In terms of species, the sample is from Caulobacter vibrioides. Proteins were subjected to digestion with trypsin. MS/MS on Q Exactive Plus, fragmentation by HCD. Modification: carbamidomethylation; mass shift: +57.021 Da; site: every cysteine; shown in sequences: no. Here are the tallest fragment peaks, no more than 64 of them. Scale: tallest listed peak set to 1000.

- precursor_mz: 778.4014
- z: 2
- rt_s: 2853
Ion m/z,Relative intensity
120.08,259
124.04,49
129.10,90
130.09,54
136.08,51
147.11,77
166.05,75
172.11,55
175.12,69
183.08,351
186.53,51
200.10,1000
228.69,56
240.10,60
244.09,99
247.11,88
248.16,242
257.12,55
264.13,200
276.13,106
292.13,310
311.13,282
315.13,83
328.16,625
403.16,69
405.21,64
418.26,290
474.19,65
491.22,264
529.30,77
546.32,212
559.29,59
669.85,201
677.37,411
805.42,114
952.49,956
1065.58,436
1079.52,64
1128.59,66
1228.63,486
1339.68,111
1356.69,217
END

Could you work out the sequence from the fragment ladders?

The 2+ precursor at m/z 778.4014 corresponds to a neutral mass of 1554.788 Da.

y ladder as read from the C-terminus, with water plus a proton (19.018) as the base:
y1 147.11: +128.09 = K
y2 248.16: +101.05 = T
y4 418.26: +170.10 = a gap that may be A + V, or G + L/I (this step gives no order)
y5 546.32: +128.06 = Q
y6 677.37: +131.05 = M
y7 805.42: +128.05 = Q
y8 952.49: +147.07 = F
y9 1065.58: +113.09 = L/I
y10 1228.63: +163.05 = Y
y11 1356.69: +128.06 = Q
Intact peptide (MH+) less the final y ion: 199.11 = a gap that may be A + Q (this step gives no order)

Start at 1.007 (a proton) and follow the b series from the N-terminus:
b2 200.10: +199.09 = a gap that may be A + Q (this step gives no order)
b3 328.16: +128.06 = Q
b4 491.22: +163.06 = Y

Combined: (199.09 Da)QYLFQMQ(170.10 Da)TK. These steps give only the mass of each gap. Each L may be isoleucine.

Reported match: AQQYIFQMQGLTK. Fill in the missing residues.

- AQ: calculated 199.096, observed 199.09
- GL: calculated 170.106, observed 170.10
The whole peptide comes to 1554.786 Da, against 1554.788 measured.

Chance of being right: 0.99
Explained peaks:
imm F	120.08
y(1)-H2O	129.10
y(1)-NH3	130.09
imm Y	136.08
y(1)	147.11
a(2)	172.11
b(2)-NH3	183.08
b(2)	200.10
y(2)	248.16
internal QQ	257.12
internal QY-CO	264.13
internal FQ	276.13
internal QY	292.13
b(3)-NH3	311.13
b(3)	328.16
internal QYI	405.21
y(4)	418.26
b(4)-NH3	474.19
b(4)	491.22
y(5)-NH3	529.30
y(5)	546.32
y(11)-H2O^2	669.85
y(6)	677.37
y(7)	805.42
y(8)	952.49
y(9)	1065.58
y(10)	1228.63
y(11)	1356.69